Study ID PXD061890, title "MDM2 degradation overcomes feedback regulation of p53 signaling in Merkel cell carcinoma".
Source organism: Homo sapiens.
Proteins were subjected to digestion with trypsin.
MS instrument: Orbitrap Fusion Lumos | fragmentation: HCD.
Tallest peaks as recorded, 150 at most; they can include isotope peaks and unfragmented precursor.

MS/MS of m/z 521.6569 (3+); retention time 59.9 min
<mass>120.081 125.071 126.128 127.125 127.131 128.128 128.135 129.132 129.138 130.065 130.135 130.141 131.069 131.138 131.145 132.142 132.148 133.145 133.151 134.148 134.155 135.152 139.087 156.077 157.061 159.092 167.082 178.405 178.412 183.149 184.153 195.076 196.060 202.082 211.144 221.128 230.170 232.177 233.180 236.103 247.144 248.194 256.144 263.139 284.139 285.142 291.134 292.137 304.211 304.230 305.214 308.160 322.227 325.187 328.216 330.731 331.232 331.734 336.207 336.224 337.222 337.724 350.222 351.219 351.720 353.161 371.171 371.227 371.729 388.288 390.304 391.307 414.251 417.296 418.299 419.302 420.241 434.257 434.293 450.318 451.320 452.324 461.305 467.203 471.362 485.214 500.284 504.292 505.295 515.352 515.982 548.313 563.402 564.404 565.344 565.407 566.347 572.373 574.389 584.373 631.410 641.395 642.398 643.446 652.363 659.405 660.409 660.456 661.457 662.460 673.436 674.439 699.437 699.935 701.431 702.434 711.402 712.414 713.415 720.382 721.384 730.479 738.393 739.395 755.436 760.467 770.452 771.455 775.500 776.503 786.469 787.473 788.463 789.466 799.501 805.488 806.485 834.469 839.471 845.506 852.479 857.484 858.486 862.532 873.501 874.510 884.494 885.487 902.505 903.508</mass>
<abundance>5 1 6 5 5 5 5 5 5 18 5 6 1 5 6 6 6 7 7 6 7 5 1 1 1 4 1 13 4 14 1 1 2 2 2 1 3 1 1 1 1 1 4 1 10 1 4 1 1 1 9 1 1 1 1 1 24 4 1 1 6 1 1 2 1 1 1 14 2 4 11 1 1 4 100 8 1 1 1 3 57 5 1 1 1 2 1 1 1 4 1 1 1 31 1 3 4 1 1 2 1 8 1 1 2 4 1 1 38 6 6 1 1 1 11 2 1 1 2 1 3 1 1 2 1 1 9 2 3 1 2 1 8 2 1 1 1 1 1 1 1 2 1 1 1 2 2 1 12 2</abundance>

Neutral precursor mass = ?
By the relation M = (m/z − 1.00728) × 3, M is 1561.949 Da.

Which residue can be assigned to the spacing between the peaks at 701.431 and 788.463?
Here the gap is 87.032, a match for serine (S) with its residue mass of 87.032.

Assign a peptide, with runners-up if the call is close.
[TMTpro]-LPWSNPLK[TMTpro]
Certainty: firm, 99%

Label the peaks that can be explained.
ion	m/z
y1	451.320
y2	564.404
y3	661.457
y3^2	331.232
y4	775.500
y5	862.532
b1	418.299
b2	515.352
b3	701.431
b4	788.463
b5	902.505
y1-NH3	434.293
y3-H2O	643.446
y5-NH3	845.506
b4-H2O	770.452
b5-H2O	884.494
a1	390.304
a3	673.436
a4	760.467
a5	874.510
prec-NH3^3	515.982
int(PL-CO)	183.149
int(SN)	202.082
int(PL)	211.144
int(PW-CO)	256.144
int(PW)	284.139
int(NPL)	325.187
int(PWS-H2O)	353.161
int(PWS)	371.171
int(PWSN)	485.214
immonium W	159.092
whole tag	305.214
reporter ion	126.128
reporter ion	127.125
reporter ion	127.131
reporter ion	128.128
reporter ion	128.135
reporter ion	129.132
reporter ion	129.138
reporter ion	130.135
reporter ion	130.141
reporter ion	131.138
reporter ion	131.145
reporter ion	132.142
reporter ion	132.148
reporter ion	133.145
reporter ion	133.151
reporter ion	134.148
reporter ion	134.155
reporter ion	135.152
int(PL-CO) iso1	184.153
int(PW) iso1	285.142
y3^2 iso1	331.734
a1 iso1	391.307
b1 iso1	419.302
y1 iso1	452.324
y2 iso1	565.407
y3 iso1	662.460
a3 iso1	674.439
b3 iso1	702.434
b4-H2O iso1	771.455
y4 iso1	776.503
b4 iso1	789.466
b5 iso1	903.508
Apparently also in the isolation window: [TMTpro]-EAFSLFDK[TMTpro] (3+, m/z 522.30): b2 505.295, y2 566.347, b3 652.363, y3 713.415, b4 739.395, b5 852.479